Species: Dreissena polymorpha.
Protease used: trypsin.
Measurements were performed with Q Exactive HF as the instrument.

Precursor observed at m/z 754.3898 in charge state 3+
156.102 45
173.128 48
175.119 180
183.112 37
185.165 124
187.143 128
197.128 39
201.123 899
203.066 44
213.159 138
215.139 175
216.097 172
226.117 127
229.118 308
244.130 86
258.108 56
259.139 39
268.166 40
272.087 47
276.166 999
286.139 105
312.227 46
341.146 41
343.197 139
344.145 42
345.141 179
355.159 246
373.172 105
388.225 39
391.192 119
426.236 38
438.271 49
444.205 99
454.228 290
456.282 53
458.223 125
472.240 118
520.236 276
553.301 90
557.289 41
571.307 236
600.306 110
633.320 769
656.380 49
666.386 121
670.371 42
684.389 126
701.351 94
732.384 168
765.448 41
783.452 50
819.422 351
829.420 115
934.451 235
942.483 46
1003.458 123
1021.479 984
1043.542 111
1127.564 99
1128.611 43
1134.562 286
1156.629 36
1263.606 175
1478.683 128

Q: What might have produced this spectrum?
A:
1. DIGSVVIVSQEISDSVIEDTR | 99%

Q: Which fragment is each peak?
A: 175.12 (y1), 185.17 (int VI-CO), 201.12 (a2), 203.07 (int SD), 213.16 (int VI), 216.10 (int SQ), 226.12 (int GSV-H2O), 229.12 (b2), 244.13 (int GSV), 258.11 (int QE), 259.14 (y2-NH3), 276.17 (y2), 286.14 (b3), 312.23 (int VVI), 343.20 (int GSVV), 345.14 (int SQE), 355.16 (b4-H2O), 373.17 (b4), 391.19 (y3), 444.21 (int VSQE), 454.23 (b5-H2O), 458.22 (int SQEI), 472.24 (b5), 520.24 (y4), 553.30 (b6-H2O), 571.31 (b6), 633.32 (y5), 666.39 (b7-H2O), 684.39 (b7), 732.38 (y6), 765.45 (b8-H2O), 783.45 (b8), 819.42 (y7), 934.45 (y8), 1003.46 (y9-H2O), 1021.48 (y9), 1134.56 (y10), 1263.61 (y11), 1478.68 (y13)

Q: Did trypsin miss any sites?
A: None.